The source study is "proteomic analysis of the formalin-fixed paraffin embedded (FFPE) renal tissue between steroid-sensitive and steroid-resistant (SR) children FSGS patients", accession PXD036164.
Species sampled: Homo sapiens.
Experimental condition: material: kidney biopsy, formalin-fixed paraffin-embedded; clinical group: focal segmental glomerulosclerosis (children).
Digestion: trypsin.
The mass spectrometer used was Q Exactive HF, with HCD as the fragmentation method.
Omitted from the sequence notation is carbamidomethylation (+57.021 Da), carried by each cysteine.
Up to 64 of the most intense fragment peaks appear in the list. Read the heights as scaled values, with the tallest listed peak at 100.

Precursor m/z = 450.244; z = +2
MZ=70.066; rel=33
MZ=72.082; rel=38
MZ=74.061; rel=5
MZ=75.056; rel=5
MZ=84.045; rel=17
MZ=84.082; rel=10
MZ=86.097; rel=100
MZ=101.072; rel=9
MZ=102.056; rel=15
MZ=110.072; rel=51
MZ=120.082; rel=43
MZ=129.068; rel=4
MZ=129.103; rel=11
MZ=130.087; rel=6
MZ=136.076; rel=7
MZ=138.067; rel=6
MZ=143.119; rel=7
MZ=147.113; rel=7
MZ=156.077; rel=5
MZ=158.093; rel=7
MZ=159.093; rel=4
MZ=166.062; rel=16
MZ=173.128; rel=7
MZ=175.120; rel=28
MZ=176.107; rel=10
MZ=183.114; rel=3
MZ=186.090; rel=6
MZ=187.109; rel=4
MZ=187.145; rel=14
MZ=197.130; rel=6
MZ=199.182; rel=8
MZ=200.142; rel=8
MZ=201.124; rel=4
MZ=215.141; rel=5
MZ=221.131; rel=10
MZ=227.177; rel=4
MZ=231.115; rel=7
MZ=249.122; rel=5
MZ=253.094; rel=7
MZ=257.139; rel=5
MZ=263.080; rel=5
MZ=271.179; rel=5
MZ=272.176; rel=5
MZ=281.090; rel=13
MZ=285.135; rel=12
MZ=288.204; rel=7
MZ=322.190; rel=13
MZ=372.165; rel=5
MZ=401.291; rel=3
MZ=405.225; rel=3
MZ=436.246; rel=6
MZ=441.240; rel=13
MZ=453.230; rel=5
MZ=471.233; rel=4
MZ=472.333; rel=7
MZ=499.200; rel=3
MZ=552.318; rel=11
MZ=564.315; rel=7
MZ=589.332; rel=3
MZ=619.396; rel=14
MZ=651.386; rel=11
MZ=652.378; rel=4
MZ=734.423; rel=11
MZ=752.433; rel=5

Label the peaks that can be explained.
- 86.097: imm. L/I
- 110.072: imm. H
- 120.082: imm. F
- 138.067: a1
- 158.093: y1-17
- 166.062: b1
- 175.120: y1
- 199.182: II-28 internal
- 227.177: II internal
- 253.094: a2
- 263.080: b2-18
- 271.179: y2-17
- 281.090: b2
- 288.204: y2
- 401.291: y3
- 441.240: parent-18^2+
- 499.200: b4
- 619.396: y5
- 734.423: y6

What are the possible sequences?
(+27.99)-HDFAIIR, fairly confident